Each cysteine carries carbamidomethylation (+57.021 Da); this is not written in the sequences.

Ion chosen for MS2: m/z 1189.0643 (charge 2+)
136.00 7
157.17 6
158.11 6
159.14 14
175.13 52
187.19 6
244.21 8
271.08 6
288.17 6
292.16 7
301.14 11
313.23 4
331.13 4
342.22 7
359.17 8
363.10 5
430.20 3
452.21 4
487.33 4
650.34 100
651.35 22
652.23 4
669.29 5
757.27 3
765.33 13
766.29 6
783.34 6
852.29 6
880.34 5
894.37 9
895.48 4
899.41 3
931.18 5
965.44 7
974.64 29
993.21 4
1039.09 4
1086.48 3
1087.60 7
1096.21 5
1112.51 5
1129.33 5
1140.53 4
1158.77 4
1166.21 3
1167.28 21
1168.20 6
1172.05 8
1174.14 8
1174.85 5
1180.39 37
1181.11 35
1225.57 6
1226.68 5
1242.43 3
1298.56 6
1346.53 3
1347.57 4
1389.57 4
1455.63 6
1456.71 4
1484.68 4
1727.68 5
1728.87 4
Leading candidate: no confident match

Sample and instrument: This sample is of Homo sapiens origin. Sample details: run type: fraction series; strain: HCCLM3; material: cultured cells; health: hepatocellular carcinoma; medium: DMEM with 10% fetal bovine serum; extract: whole-cell lysate tryptic peptides, high-pH reversed-phase fractionated; fraction: 4. enzyme=trypsin. Spectra were acquired by HCD fragmentation; the instrument was Q Exactive HF. Fragment m/z values are accurate only to about 0.5.